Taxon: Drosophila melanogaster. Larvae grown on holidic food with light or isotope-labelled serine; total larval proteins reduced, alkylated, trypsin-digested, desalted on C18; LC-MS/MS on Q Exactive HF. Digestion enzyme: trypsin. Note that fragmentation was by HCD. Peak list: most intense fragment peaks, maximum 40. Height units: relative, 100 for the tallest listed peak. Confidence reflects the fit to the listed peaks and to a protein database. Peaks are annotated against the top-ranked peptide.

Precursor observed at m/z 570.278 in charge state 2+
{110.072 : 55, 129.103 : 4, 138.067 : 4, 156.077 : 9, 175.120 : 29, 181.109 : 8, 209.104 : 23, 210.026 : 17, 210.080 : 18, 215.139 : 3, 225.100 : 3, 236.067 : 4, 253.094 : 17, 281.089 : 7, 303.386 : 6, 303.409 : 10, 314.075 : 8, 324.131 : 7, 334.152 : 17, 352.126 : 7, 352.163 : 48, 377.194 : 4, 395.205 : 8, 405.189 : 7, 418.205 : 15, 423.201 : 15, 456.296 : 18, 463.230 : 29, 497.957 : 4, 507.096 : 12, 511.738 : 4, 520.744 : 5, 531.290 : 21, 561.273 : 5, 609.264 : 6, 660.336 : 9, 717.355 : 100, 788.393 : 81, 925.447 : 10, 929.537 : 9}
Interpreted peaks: 175.12 (y1 +R), 418.21 (y4 +GAD), 531.29 (y5 +L), 660.34 (y6 +E), 717.36 (y7 +G), 788.39 (y8 +A), 925.45 (y9 +H), 463.23 (y9++), 520.74 (y10++ +D), 352.16 (b3 +VDH), 423.20 (b4 +A), 609.26 (b6 +GE), 511.74 (y10-H2O++), 334.15 (b3-H2O), 405.19 (b4-H2O), 395.21 (a4), 561.27 (parent-H2O++), 181.11 (internal HA-CO), 209.10 (internal HA), 225.10 (internal DH-CO), 253.09 (internal DH), 324.13 (internal DHA), 110.07 (H immonium)
Hits:
* VDHAGELGADR, near certain, 99%
Explained intensity: 78%
Bonds covered: 8 of 10
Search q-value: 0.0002
Source protein: 5-demethoxyubiquinone hydroxylase, mitochondrial (Coq7, Q9W3W4)
Position in protein: 58-68
Species: Drosophila melanogaster
Precursor neutral mass: 1138.541 Da
Order not shown by the fragments: G8-D10